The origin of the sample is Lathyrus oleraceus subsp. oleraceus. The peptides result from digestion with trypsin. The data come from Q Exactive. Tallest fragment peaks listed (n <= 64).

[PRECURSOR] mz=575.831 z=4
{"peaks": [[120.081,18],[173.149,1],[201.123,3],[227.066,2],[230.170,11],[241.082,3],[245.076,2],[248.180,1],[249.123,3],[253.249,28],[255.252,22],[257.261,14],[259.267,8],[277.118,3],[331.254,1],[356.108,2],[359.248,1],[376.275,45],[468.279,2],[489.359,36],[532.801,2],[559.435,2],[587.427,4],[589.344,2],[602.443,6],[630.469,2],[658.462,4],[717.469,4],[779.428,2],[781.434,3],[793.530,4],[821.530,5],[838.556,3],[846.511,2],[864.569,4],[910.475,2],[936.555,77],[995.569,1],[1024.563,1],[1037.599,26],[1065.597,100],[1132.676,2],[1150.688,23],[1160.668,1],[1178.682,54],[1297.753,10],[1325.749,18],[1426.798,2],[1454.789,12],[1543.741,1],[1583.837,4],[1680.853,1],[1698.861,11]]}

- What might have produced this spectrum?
  (+229.16)-K(+229.16)AYDELFEEDLLK(+229.16)
Certainty: secure
Close rivals: none

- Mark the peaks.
  y(1) (376.28) | y(2) (489.36) | y(3) (602.44) | y(4) (717.47) | y(5) (846.51) | b(1) (587.43) | b(2) (658.46) | b(3) (821.53) | b(4) (936.56) | b(5) (1065.60) | b(6) (1178.68) | b(7) (1325.75) | b(8) (1454.79) | b(9) (1583.84) | b(10) (1698.86) | y(1)-NH3 (359.25) | b(6)-H2O (1160.67) | b(10)-H2O (1680.85) | a(1) (559.44) | a(2) (630.47) | a(3) (793.53) | a(5) (1037.60) | a(6) (1150.69) | a(7) (1297.75) | a(8) (1426.80) | DE-H2O internal (227.07) | DE internal (245.08) | FE-CO internal (249.12) | FE internal (277.12) | imm. F (120.08) | whole tag (230.17)